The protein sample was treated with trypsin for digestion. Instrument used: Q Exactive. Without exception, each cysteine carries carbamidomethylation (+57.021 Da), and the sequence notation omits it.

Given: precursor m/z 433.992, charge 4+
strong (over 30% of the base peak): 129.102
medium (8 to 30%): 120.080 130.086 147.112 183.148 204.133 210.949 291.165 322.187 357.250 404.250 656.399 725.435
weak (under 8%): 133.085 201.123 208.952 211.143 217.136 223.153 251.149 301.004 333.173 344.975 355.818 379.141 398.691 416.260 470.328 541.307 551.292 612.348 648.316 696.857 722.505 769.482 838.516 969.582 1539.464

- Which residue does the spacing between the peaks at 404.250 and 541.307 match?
  They sit 137.057 apart, and that matches histidine (H) (residue mass 137.059).

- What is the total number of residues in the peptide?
  Residue count: 16.

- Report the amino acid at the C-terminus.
  That is lysine (K).

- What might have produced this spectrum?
  #1 VKLDNGHMILAHISGK 99%

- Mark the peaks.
  129.102 (y1-18), 130.086 (y1-17), 147.112 (y1), 204.133 (y2), 211.143 (b2-17), 291.165 (y3), 322.187 (int LAH), 404.250 (y4), 541.307 (y5), 612.348 (y6), 696.857 (y13^2+), 725.435 (y7), 838.516 (y8)

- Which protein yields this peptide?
  Translation initiation factor IF-1 (infA, A0A0K2GAM5), residues 24 to 39.

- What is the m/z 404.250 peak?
  Identity of m/z 404.250: y4 - the last 4 residues (ISGK), charge 1+.

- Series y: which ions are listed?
  y1, y2, y3, y4, y5, y6, y7, y8 and y13.

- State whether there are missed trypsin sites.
  Yes: after K2 (1 in all).